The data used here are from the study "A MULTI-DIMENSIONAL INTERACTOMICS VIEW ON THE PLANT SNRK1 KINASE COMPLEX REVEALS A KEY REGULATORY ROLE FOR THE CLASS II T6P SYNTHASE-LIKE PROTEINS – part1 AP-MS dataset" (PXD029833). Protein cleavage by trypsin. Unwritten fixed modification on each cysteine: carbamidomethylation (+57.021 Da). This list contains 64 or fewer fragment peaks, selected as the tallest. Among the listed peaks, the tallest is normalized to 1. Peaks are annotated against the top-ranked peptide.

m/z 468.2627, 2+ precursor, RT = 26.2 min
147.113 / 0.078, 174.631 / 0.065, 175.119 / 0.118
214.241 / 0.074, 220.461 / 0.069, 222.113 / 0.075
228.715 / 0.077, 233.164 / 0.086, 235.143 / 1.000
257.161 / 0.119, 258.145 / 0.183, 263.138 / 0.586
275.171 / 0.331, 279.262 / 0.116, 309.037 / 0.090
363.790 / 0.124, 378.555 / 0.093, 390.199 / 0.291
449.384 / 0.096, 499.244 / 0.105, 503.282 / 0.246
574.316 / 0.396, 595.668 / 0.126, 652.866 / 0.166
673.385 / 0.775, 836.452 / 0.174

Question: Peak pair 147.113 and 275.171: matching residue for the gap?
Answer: Measured gap 128.058 versus residue mass 128.059: a match to glutamine (Q).

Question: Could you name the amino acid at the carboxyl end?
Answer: Lysine, K.

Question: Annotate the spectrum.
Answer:
147.113,y1 +K
275.171,y2 +Q
390.199,y3 +D
503.282,y4 +I
574.316,y5 +A
673.385,y6 +V
836.452,y7 +Y
263.138,b2 +VY
257.161,y2-H2O
258.145,y2-NH3
235.143,a2

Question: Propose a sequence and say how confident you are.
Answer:
#1 VYVAIDQK [high, 99%]

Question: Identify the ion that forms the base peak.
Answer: m/z 235.143 = a2; the first 2 residues (VY), charge 1+, minus CO.

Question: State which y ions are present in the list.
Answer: y1, y2, y3, y4, y5, y6 and y7.

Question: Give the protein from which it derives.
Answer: Eukaryotic translation initiation factor 3 subunit G (AT9943_LOCUS10712, A0A7G2EKT1), residues 487 to 494; it is shared, with other genes numbering 5.

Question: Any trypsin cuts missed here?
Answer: Zero.